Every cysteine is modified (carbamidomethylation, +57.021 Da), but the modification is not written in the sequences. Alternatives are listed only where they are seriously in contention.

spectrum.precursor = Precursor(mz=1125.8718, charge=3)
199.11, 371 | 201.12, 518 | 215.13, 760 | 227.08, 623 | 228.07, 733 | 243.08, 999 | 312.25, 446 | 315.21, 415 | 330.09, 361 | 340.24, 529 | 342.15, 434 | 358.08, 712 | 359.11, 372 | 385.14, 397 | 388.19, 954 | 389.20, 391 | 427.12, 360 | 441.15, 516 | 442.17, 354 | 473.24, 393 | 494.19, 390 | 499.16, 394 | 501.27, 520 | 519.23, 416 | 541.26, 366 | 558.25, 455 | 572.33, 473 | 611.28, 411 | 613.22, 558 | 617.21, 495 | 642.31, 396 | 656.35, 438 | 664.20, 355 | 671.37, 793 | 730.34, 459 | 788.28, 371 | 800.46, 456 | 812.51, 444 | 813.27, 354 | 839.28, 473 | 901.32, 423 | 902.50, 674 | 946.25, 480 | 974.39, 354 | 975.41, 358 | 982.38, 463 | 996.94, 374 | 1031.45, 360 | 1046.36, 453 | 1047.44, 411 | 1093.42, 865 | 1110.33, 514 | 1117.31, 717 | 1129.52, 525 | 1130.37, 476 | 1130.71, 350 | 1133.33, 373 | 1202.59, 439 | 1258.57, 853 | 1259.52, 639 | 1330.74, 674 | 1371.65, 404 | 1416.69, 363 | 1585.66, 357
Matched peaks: 388.19 y4, 501.27 y5 +I, 572.33 y6 +A, 671.37 y7 +V, 800.46 y8 +E, 1129.52 y11 +DLT, 1258.57 y12 +E, 1416.69 y14 +SA, 839.28 y16²⁺ +EM, 243.08 b2 +EL, 342.15 b3 +V, 228.07 y2-H2O, 215.13 a2, 1130.37 y11+i, 1259.52 y12+i
Suggested sequence: ELVQSPM[+15.9949]VSHYDEAPEMSAEDLTEVAIAAVK (weak, 55%) or ELVQSPMVSHYDEAPEM[+15.9949]SAEDLTEVAIAAVK (very weak, 30%)
Protein: 2,3-bisphosphoglycerate-independent phosphoglycerate mutase (gpmI, Q117D6)

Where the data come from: In terms of species, the sample is from Trichodesmium erythraeum IMS101. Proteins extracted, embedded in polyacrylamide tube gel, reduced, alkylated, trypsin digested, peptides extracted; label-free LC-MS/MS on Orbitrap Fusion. Proteins were subjected to digestion with trypsin. Acquisition was done on Orbitrap Fusion. Fragment tolerance: 0.5 m/z.